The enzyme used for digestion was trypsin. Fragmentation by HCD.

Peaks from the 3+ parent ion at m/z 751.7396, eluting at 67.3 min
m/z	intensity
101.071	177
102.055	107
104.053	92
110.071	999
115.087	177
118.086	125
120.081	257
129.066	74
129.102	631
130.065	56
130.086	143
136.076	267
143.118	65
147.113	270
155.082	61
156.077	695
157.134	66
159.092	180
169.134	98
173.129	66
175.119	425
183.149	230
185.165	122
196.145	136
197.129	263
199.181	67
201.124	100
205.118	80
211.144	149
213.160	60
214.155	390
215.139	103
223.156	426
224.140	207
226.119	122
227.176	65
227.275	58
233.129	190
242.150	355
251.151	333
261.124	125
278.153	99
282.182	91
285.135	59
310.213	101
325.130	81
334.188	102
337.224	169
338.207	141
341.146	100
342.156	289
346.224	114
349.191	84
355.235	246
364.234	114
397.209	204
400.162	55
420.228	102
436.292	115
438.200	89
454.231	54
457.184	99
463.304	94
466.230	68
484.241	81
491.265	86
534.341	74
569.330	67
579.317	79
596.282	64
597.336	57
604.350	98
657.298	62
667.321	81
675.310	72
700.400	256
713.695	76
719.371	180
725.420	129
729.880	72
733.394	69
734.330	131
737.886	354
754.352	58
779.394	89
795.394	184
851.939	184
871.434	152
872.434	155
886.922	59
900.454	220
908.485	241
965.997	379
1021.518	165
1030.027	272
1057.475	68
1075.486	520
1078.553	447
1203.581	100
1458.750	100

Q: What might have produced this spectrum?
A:
- QLIVPLADSLKPGTYTVDWH (0.99)

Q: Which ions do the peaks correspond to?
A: y1 156.08, y2 342.16, y3 457.18, y5 657.30, y9 1075.49, y10 1203.58, y16(2+) 900.45, b2 242.15, b3 355.24, y9-H2O 1057.48, b2-H2O 224.14, b3-H2O 337.22, b3-NH3 338.21, b4-H2O 436.29, a1 101.07, a2 214.16, int(PLA) 282.18, int(IVP) 310.21, int(PLAD) 397.21, int(PLADS) 484.24, imm H 110.07, imm Y 136.08, imm W 159.09

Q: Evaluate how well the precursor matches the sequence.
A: The expected m/z is 751.7353, making the error +5.7 ppm.

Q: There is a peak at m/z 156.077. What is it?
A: The ion y1 gives the peak at m/z 156.077; it corresponds to the last residue (H), charge 1+.

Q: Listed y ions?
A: y1, y2, y3, y5, y9, y10 and y16.